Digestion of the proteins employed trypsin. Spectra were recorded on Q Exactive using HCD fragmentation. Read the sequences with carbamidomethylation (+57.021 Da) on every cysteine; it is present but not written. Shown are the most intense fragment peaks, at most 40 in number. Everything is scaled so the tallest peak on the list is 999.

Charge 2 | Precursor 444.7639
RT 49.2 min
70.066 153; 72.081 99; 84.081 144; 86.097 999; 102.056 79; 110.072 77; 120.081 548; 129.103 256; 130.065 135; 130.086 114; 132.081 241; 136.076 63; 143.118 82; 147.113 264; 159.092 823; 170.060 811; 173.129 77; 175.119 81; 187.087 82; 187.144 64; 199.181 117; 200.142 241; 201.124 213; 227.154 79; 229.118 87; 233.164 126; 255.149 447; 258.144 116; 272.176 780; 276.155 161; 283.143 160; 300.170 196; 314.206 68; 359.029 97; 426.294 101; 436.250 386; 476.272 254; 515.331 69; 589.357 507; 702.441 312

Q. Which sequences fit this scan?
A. WLLSLEK - 99%

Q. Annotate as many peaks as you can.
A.
Imm-K-NH3: 84.081
Imm-L/I: 86.097
Imm-E: 102.056
y1-H2O: 129.103
y1-NH3: 130.086
y1: 147.113
Imm-W: 159.092
internal LS-CO: 173.129
internal LS: 201.124
y2-H2O: 258.144
a2: 272.176
y2: 276.155
b2: 300.170
internal LLS: 314.206
prec-NH3++: 436.250
y4: 476.272
y5: 589.357
y6: 702.441

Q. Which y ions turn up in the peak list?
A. y1, y2, y4, y5 and y6.

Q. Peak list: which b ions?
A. b2.

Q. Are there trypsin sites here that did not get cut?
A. None.

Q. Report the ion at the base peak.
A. That peak, m/z 86.097, is Imm-L/I: the immonium ion of leucine or isoleucine.